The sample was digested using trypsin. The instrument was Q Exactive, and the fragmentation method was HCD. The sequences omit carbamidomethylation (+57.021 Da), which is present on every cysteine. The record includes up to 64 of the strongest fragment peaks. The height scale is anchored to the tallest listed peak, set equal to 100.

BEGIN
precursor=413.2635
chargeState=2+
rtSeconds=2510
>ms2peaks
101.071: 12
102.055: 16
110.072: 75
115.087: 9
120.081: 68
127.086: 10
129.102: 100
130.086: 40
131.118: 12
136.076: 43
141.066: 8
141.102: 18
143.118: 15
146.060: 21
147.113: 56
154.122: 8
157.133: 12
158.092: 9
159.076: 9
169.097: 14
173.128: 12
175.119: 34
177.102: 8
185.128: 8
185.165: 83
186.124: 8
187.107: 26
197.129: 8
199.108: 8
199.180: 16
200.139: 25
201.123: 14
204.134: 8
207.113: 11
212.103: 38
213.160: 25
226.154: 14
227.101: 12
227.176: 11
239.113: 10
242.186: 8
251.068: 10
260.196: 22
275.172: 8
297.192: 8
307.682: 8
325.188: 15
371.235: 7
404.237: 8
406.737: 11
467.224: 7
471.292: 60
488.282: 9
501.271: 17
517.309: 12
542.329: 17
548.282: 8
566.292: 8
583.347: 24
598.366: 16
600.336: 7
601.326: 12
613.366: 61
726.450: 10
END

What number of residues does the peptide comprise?
The peptide is 8 residues long.

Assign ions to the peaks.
{"y1-H2O": 129.102, "y1-NH3": 130.086, "y1": 147.113, "a2": 185.165, "b2": 213.160, "y2-H2O": 242.186, "y2": 260.196, "PNI internal": 325.188, "y4": 471.292, "y5": 542.329, "y6": 613.366, "y7": 726.450}

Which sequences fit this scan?
VLAAPNIK
How sure: very high